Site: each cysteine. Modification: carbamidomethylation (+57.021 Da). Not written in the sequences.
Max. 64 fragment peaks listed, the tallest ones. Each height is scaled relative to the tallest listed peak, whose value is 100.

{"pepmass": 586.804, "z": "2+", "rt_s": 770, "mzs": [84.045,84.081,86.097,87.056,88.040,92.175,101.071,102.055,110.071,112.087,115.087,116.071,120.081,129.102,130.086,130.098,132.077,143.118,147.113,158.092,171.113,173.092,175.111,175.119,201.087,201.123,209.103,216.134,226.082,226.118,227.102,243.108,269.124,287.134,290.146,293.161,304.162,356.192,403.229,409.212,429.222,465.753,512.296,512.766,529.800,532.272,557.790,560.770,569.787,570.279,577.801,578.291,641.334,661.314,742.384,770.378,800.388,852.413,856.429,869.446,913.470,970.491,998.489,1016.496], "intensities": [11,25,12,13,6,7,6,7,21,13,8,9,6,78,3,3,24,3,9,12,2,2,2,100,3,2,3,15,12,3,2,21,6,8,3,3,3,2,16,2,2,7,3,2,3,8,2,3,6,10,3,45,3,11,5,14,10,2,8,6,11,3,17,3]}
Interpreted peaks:
y1 +R 175.119
y2 +E 304.162
y3 +V 403.229
y4 +E 532.272
y5 +E 661.314
y6²⁺ +R 409.212
y7²⁺ +L 465.753
b2 +NQ 243.108
b3 +L 356.192
b4 +R 512.296
b5 +E 641.334
b6 +E 770.378
b7 +V 869.446
b8 +E 998.489
y1-NH3 158.092
y2-NH3 287.134
y6-NH3 800.388
y7-NH3 913.470
b2-NH3 226.082
b7-NH3 852.413
a1 87.056
a6 742.384
a8 970.491
precursor-H2O²⁺ 577.801
precursor-NH3²⁺ 578.291
imm(E-H2O) 84.045
imm(L/I) 86.097
imm(Q) 101.071
imm(E) 102.055
imm(R-NH3) 112.087
Top candidate: NQLREEVER
Reliability: near certain, 99%
Lower-ranked matches: none in contention
PTMs: none | Theoretical neutral mass: 1171.5945 Da | Explained intensity: 57% | Backbone bonds with an ion: 7 of 8 | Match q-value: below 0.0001 | Protein: RNA polymerase-binding transcription factor DksA (dksA, B6ELD7) | Position in protein: 54-62 | Organism: Aliivibrio salmonicida | Observed mass: 1171.593 Da | Residues the ladder does not order: N1-Q2

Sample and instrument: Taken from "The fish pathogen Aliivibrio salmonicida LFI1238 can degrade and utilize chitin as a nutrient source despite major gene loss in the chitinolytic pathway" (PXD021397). In terms of species, the sample is from Aliivibrio salmonicida LFI1238. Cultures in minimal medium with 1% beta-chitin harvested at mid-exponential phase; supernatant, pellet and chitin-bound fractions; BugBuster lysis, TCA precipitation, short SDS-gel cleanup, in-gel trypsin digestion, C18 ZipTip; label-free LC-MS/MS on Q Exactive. The protease used was trypsin. Instrument: Q Exactive (fragmentation by HCD).